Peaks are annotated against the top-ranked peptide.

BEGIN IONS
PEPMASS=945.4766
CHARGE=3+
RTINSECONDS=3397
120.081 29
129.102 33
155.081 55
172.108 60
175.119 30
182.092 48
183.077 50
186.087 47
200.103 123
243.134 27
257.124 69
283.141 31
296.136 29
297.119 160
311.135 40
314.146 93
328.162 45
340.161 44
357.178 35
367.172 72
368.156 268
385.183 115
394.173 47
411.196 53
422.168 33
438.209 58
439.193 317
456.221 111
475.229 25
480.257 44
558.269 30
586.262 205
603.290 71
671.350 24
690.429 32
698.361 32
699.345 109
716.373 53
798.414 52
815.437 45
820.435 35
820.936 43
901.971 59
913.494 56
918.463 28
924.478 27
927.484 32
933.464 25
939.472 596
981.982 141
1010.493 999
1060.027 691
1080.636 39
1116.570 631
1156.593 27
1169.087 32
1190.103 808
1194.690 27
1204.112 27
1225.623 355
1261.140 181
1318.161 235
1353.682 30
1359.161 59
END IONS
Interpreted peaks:
120.081  immonium F
172.108  a2
175.119  y1
182.092  b2-H2O
183.077  b2-NH3
186.087  int(AN)
200.103  b2
257.124  int(ANA)
296.136  b3-H2O
297.119  b3-NH3
314.146  b3
328.162  int(ANAA)
367.172  b4-H2O
368.156  b4-NH3
385.183  b4
438.209  b5-H2O
439.193  b5-NH3
456.221  b5
480.257  y4
586.262  b6-NH3
603.290  b6
698.361  b7-H2O
699.345  b7-NH3
716.373  b7
798.414  b8-NH3
815.437  b8
820.435  y14++
820.936  y14++ M+1
901.971  y15++
939.472  p-H2O+++
981.982  y16++
1010.493  y17++
1060.027  y18++
1116.570  y19++
1169.087  b21-H2O++
1190.103  y20++
1225.623  y21++
1261.140  y22++
1318.161  y23++
1353.682  y24++
Proposed peptides:
1. QANAAFLVGC[Carbamidomethyl]YMVIYLGRTPEAAYR	99%
Elemental formula: C128H196N34O35S2; Theoretical neutral mass: 2833.4044 Da; Mass error: +1.3 ppm; Explained intensity: 89%; Precursor neutral mass: 2833.408 Da; Stretches of unproven order: M12-E21, A22-Y24

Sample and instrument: Conditions of this sample: run type: standard. Fragmentation type: HCD. Source: synthetic peptides.